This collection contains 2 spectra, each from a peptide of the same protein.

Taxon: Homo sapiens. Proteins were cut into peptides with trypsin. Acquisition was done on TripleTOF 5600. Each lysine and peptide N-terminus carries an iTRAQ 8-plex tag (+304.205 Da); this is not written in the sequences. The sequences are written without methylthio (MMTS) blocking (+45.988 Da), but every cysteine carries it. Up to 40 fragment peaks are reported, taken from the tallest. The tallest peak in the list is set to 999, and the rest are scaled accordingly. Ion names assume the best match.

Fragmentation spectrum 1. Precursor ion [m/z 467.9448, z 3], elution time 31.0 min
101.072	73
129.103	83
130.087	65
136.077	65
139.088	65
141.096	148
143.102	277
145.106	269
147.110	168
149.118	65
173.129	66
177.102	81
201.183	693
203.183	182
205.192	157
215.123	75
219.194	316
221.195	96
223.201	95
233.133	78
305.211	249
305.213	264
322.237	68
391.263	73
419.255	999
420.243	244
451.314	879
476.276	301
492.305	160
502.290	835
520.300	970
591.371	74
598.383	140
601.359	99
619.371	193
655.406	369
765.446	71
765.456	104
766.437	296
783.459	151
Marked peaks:
mz,ion
451.314,y1 +K
598.383,y2 +F
655.406,y3 +G
783.459,y4 +Q
419.255,b1 +N
520.300,b2 +T
619.371,b3 +V
765.456,y4-H2O
766.437,y4-NH3
502.290,b2-H2O
601.359,b3-H2O
391.263,a1
591.371,a3
101.072,immonium Q
305.211,intact tag
Proposed sequence: NTVQGFK
Confidence in the match: 0.90

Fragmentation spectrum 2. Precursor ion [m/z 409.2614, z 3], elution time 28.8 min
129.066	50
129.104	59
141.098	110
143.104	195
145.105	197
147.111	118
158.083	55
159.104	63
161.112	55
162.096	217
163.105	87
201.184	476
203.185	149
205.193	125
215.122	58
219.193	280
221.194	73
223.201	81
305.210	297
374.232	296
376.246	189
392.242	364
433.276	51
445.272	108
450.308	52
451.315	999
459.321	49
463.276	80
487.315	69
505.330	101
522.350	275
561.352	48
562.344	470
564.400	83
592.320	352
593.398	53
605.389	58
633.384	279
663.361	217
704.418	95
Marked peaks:
mz,ion
451.315,y1 +K
522.350,y2 +A
593.398,y3 +A
392.242,b1 +S
505.330,b2 +I
562.344,b3 +G
633.384,b4 +A
704.418,b5 +A
487.315,b2-H2O
605.389,a4
305.210,intact tag
Proposed sequence: SIGAAAK
Confidence in the match: 0.99

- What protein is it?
  Heat shock 70 kDa protein 4 (HSPA4, P34932).

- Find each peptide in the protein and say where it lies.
  SIGAAAK (47-53), NTVQGFK (62-68).

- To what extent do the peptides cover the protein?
  The peptides cover 14 of the 840 residues, i.e. 2%.